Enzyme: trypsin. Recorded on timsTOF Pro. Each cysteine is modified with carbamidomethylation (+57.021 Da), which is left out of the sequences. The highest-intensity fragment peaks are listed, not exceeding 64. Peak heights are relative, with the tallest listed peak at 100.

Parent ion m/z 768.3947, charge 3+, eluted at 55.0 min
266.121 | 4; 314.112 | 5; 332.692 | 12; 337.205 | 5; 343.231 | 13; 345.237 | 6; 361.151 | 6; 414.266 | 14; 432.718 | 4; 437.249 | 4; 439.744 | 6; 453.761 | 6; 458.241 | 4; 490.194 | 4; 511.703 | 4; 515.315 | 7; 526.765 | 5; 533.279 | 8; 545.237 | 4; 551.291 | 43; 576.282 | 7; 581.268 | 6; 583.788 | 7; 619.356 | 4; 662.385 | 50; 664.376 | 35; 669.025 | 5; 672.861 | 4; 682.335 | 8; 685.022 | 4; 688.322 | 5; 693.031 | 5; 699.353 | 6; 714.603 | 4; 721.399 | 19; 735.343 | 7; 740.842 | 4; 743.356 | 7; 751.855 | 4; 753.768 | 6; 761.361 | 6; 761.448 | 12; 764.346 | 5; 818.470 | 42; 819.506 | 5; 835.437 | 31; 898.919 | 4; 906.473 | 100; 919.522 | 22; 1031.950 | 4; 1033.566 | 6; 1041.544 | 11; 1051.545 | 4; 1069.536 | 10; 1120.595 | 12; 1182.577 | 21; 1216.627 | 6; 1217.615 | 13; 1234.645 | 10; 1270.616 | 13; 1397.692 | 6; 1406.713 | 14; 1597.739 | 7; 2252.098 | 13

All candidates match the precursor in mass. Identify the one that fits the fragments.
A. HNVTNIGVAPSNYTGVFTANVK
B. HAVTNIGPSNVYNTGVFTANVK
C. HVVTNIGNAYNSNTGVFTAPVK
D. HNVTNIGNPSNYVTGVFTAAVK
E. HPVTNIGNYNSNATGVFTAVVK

Option C: HVVTNIGNAYNSNTGVFTAPVK. Matches among the b and y ions: 4 for A, 0 for B, 22 for C, 0 for D and 0 for E.

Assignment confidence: high, 99%
Fragment assignments: 332.692 -> b6^2+, 343.231 -> y3, 414.266 -> y4, 437.249 -> b4, 515.315 -> y5, 526.765 -> b10-17^2+, 533.279 -> b5-18, 551.291 -> b5, 583.788 -> b11-17^2+, 662.385 -> y6, 664.376 -> b6, 699.353 -> y13^2+, 721.399 -> b7, 743.356 -> b14^2+, 761.448 -> y7, 818.470 -> y8, 835.437 -> b8, 906.473 -> b9, 919.522 -> y9, 1033.566 -> y10, 1041.544 -> a10, 1069.536 -> b10, 1120.595 -> y11, 1216.627 -> y12-18, 1217.615 -> y12-17, 1234.645 -> y12, 1270.616 -> b12, 1397.692 -> y13